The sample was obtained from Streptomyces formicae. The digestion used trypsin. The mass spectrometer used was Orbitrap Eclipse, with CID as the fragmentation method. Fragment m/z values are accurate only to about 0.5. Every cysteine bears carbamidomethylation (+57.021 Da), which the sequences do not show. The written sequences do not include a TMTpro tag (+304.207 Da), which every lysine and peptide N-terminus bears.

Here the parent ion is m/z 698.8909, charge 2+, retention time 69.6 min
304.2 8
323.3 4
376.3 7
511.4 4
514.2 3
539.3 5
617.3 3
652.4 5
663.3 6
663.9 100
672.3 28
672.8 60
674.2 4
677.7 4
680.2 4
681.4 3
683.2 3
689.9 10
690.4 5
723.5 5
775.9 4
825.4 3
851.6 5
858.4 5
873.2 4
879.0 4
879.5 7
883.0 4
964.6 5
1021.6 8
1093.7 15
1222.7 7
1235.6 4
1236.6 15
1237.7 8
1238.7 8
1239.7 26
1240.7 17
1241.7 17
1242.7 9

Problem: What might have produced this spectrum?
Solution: AYLAQLEER (99%)

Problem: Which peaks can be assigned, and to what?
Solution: y2 (304.2), y5 (674.2), y7 (858.4), y8 (1021.6), b1 (376.3), b2 (539.3), b3 (652.4), b4 (723.5), b5 (851.6), b6 (964.6), b7 (1093.7), b8 (1222.7), parent-H2O++ (689.9)

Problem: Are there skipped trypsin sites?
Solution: Zero missed sites.

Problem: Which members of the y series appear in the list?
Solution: y2, y5, y7 and y8.

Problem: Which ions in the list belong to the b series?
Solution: b1, b2, b3, b4, b5, b6, b7 and b8.